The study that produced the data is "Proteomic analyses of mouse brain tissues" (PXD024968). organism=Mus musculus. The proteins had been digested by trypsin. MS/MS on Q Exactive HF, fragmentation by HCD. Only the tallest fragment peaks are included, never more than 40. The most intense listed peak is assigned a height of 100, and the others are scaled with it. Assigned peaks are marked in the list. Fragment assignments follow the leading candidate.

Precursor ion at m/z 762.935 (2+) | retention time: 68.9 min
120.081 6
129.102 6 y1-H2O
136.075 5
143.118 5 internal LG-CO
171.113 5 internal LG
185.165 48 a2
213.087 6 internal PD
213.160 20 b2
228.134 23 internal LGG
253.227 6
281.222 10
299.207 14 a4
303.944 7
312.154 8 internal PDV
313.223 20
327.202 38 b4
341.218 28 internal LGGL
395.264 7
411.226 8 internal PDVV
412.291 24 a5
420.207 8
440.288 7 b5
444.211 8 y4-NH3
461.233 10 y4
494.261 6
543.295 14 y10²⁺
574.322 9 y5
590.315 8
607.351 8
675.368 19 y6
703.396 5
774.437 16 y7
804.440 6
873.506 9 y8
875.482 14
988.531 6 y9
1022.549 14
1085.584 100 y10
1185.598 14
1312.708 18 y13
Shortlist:
1. VLGGLPDVVTIQEGK (almost certain, 99%)
Mods: none | Theoretical neutral mass: 1523.8559 Da | Share of listed intensity explained: 76% | Backbone bonds with an ion: 9 of 14 | Source protein: Myomesin-1 (Myom1, Q62234) | Protein positions: 1556-1570 | Order not fixed by the main ion series: V1-L2, Q12-K15